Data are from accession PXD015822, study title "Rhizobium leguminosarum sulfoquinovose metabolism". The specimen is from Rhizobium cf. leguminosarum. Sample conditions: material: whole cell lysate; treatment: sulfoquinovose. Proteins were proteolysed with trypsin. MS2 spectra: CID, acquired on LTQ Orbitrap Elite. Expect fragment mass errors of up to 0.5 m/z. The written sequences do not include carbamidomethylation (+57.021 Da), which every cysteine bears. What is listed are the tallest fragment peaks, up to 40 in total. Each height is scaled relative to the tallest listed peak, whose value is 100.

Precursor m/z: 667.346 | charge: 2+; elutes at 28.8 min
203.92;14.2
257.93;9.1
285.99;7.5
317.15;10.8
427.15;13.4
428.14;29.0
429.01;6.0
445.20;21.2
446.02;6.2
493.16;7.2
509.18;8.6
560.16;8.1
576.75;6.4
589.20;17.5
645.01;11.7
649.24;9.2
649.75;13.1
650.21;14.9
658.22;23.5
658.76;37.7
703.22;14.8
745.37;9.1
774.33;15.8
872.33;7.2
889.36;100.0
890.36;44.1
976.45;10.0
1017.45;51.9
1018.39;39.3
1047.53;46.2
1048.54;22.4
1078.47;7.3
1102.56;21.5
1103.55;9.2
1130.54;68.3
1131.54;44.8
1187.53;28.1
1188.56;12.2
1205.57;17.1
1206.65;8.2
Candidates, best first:
1. RVGFENADQIGK - almost certain
Intensity explained: 71%
Bonds covered: 8 of 11
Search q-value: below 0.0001
Measured neutral mass: 1332.677 Da
Order not shown by the fragments: R1-V2, G3-E5
Identified fragments:
203.92;14.2 ?
257.93;9.1 ?
285.99;7.5 ?
317.15;10.8 y3
427.15;13.4 y4-H2O
428.14;29.0 y4-NH3
429.01;6.0 y4-NH3 M+1
445.20;21.2 y4
446.02;6.2 y4 M+1
493.16;7.2 ?
509.18;8.6 b9 2+
560.16;8.1 y5
576.75;6.4 ?
589.20;17.5 b5
645.01;11.7 ?
649.24;9.2 ?
649.75;13.1 ?
650.21;14.9 ?
658.22;23.5 ?
658.76;37.7 p-H2O 2+
703.22;14.8 b6
745.37;9.1 y7
774.33;15.8 b7
872.33;7.2 b8-NH3
889.36;100.0 b8
890.36;44.1 b8 M+1
976.45;10.0 ?
1017.45;51.9 b9
1018.39;39.3 b9 M+1
1047.53;46.2 ?
1048.54;22.4 ?
1078.47;7.3 y10
1102.56;21.5 ?
1103.55;9.2 ?
1130.54;68.3 b10
1131.54;44.8 b10 M+1
1187.53;28.1 b11
1188.56;12.2 b11 M+1
1205.57;17.1 ?
1206.65;8.2 ?